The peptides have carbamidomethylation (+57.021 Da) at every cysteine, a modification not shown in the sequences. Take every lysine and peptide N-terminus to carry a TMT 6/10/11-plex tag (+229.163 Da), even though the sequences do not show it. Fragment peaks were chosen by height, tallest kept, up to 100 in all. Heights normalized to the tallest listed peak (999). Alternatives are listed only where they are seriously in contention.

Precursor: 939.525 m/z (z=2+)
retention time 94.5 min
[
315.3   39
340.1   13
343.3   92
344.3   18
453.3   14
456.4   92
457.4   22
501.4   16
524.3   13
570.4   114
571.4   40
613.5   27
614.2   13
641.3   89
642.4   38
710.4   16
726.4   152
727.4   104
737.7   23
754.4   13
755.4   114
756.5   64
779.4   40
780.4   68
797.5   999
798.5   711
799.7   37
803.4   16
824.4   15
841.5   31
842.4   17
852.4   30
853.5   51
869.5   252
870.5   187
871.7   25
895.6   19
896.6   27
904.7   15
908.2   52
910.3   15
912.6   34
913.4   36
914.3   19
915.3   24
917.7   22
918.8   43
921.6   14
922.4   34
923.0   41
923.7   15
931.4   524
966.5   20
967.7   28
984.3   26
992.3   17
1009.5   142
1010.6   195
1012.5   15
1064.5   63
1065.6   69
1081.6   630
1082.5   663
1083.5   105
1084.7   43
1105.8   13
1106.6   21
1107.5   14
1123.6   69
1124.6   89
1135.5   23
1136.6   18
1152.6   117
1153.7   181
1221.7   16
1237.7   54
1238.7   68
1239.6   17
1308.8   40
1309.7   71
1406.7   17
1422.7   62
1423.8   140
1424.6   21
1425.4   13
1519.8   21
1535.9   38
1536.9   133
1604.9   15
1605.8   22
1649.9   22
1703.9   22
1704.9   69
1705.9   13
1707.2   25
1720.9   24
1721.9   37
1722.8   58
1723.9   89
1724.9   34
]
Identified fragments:
m/z 726.4: y6
m/z 797.5: y7
m/z 912.6: y8
m/z 1009.5: y9
m/z 1123.6: y10
m/z 1237.7: y11
m/z 1308.8: y12
m/z 1422.7: y13
m/z 1535.9: y14
m/z 343.3: b1
m/z 456.4: b2
m/z 570.4: b3
m/z 641.3: b4
m/z 755.4: b5
m/z 869.5: b6
m/z 1081.6: b8
m/z 1152.6: b9
m/z 1703.9: b14
m/z 780.4: y7-NH3
m/z 1106.6: y10-NH3
m/z 1064.5: b8-NH3
m/z 1135.5: b9-NH3
m/z 315.3: a1
m/z 613.5: a4
m/z 841.5: a6
m/z 1124.6: a9
m/z 931.4: precursor-NH3 2+
m/z 457.4: b2 13C
m/z 571.4: b3 13C
m/z 642.4: b4 13C
m/z 756.5: b5 13C
m/z 1107.5: y10-NH3 13C
m/z 1136.6: b9-NH3 13C
First choice: LLNANNPDAPQNIVR - very high
PTMs: only the fixed ones; Explained intensity: 51%; Backbone bonds with an ion: 10 of 14; Protein's organism: Paratrimastix pyriformis; Stretches of unproven order: P10-V14

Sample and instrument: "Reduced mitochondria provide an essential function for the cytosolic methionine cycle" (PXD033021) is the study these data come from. The biological material was derived from Paratrimastix pyriformis. The sample: material: cells; tmt channels: differential centrifugation subcellular fractions (LOPIT). Digestion of the proteins employed trypsin. Spectra from Orbitrap Fusion, fragmentation method CID. MS2 resolution: low (0.5 m/z tolerance).